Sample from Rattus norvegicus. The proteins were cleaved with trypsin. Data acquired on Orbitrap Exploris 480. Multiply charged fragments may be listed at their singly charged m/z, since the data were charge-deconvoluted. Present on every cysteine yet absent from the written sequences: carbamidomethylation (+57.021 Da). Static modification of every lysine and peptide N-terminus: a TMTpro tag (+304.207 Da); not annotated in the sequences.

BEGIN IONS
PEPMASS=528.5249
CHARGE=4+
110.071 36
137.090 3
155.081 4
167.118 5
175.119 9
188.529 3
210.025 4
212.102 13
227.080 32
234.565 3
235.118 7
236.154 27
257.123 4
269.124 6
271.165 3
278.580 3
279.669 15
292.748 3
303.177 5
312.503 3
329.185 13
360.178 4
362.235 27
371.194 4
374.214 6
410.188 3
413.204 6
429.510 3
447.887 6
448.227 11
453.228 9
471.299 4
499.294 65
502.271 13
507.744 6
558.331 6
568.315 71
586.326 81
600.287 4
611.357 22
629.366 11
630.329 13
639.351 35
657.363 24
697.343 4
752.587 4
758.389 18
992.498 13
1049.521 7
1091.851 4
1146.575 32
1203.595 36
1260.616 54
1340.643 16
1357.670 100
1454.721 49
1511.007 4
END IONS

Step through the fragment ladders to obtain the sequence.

The neutral mass of the precursor (m/z 528.5249, 4+) is 2110.070 Da.

y series (read from the C-terminus; start 19.018, water plus a proton):
y1 175.119: +156.101 = R
y(n) 303.177: +128.058 = a gap consistent with Q, or A + G
y(n) 374.214: +71.037 = A
y(n) 502.271: +128.057 = Q
y(n) 630.329: +128.058 = Q
y(n) 758.389: +128.060 = Q
y(n) 992.498: +234.109 = a gap consistent with A + Y, or F + S, or H + P
y(n) 1049.521: +57.023 = G
y(n) 1146.575: +97.054 = P
y(n) 1203.595: +57.020 = G
y(n) 1260.616: +57.021 = G
y(n) 1357.670: +97.054 = P
y(n) 1454.721: +97.051 = P
Step from the final y ion to the whole peptide (MH+): 656.36 = unidentified residues

Start at 1.007 (a proton) and follow the b series from the N-terminus:
b1 362.235: +361.228 = G with the terminal +304.21
b2 499.294: +137.059 = H
b3 586.326: +87.032 = S
b4 657.363: +71.037 = A

Result: GHSAPPGGPG<gap 234.109>QQQA<gap 128.058>R, incomplete where a mass is shown.

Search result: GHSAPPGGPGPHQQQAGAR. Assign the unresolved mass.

The gap of 234.109 is PH, calculated 234.112.
The gap of 128.058 is GA, calculated 128.059.
Peptide mass: 2110.074 Da (calculated).

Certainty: confident
Ion assignments:
110.071  imm H
155.081  internal PG
175.119  y1
212.102  internal PGG
235.118  internal PH
257.123  internal QQ
269.124  internal GGPG
303.177  y3
329.185  b4++
362.235  b1
374.214  y4
448.227  y8++
453.228  y14+++
471.299  a2
499.294  b2
502.271  y5
558.331  a3
568.315  b3-H2O
586.326  b3
629.366  a4
630.329  y6
639.351  b4-H2O
657.363  b4
758.389  y7
992.498  y9
1049.521  y10
1146.575  y11
1203.595  y12
1260.616  y13
1340.643  y14-NH3
1357.670  y14
1454.721  y15